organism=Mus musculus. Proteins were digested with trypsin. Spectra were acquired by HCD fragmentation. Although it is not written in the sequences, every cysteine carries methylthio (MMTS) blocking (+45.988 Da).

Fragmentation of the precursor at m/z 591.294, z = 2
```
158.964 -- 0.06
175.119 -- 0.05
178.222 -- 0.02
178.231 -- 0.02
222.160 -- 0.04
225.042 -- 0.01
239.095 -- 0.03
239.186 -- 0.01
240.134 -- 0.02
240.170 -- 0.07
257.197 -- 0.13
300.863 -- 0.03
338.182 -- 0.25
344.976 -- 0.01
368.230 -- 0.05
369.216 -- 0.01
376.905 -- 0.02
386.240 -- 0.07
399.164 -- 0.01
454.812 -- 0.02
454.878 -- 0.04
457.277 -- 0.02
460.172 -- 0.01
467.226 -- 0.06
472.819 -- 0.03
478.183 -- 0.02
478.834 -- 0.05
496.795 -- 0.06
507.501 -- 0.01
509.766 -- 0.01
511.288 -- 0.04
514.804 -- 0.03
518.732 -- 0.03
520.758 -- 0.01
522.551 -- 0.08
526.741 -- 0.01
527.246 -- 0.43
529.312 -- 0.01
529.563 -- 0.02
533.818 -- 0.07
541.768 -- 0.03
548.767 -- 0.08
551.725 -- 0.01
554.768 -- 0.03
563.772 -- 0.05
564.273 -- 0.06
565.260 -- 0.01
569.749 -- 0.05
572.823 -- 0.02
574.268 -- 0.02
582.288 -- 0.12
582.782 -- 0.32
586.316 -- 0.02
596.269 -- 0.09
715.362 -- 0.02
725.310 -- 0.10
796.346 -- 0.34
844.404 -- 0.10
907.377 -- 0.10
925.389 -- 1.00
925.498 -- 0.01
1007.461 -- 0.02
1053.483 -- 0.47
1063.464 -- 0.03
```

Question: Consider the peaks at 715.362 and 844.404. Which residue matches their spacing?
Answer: The residue matching the gap of 129.042 is glutamate (E), residue mass 129.043.

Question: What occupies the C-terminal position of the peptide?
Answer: Arginine, written R.

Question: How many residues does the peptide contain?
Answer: Length: 9 residues.

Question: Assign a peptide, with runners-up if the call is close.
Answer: KKEAEEEYR
Confidence: secure, 99%

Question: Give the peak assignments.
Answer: 175.119 y1, 239.186 b2-H2O, 240.170 b2-NH3, 257.197 b2, 338.182 y2, 368.230 b3-H2O, 369.216 b3-NH3, 386.240 b3, 457.277 b4, 467.226 y3, 518.732 y8-NH3^2+, 527.246 y8^2+, 582.288 p-H2O^2+, 582.782 p-NH3^2+, 586.316 b5, 596.269 y4, 715.362 b6, 725.310 y5, 796.346 y6, 844.404 b7, 907.377 y7-H2O, 925.389 y7, 1007.461 b8, 1053.483 y8